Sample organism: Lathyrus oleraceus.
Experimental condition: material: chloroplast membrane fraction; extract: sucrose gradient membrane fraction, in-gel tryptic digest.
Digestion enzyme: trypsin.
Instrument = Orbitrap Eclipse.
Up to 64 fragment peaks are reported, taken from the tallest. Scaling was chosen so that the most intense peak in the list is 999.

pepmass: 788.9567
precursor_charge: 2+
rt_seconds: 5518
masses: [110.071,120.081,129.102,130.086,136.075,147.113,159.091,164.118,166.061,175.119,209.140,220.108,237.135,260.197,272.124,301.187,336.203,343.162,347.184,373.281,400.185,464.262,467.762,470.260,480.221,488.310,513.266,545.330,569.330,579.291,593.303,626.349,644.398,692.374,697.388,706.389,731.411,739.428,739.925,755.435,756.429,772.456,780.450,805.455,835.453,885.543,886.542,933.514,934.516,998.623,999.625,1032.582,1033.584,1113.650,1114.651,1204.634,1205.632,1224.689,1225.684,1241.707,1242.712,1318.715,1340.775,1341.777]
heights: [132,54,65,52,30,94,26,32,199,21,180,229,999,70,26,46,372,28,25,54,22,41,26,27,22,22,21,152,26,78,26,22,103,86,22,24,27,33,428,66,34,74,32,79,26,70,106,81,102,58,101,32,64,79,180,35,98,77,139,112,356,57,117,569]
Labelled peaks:
- y1+, 147.113
- y2+, 260.197
- y3+, 373.281
- y4+, 488.310
- y5+, 545.330
- y6+, 644.398
- y7+, 772.456
- y8+, 885.543
- y9+, 998.623
- y10+, 1113.650
- y11+, 1241.707
- y12+, 1340.775
- y13++, 739.428
- b2+, 237.135
- b3+, 336.203
- b4+, 464.262
- b5+, 579.291
- b6+, 692.374
- b7+, 805.455
- b8+, 933.514
- b9+, 1032.582
- b11+, 1204.634
- y1-H2O+, 129.102
- y1-NH3+, 130.086
- y7-NH3+, 755.435
- y11-NH3+, 1224.689
- a2+, 209.140
- prec-NH3++, 780.450
- internal VGD, 272.124
- internal VQD, 343.162
- internal QVGD, 400.185
- internal QDLL, 470.260
- internal HVQD, 480.221
- Imm-H, 110.071
Rank 1: VHVQDLLQVGDLLK (99%)
Modifications: none; Chemical formula: C71H121N19O21; Calculated mass: 1575.8984 Da; Error: +0.3 ppm; Matched intensity: 53%; Protein: PsbQ-like protein 3, chloroplastic (KIW84_054141, A0A9D5AHS7); Precursor neutral mass: 1575.899 Da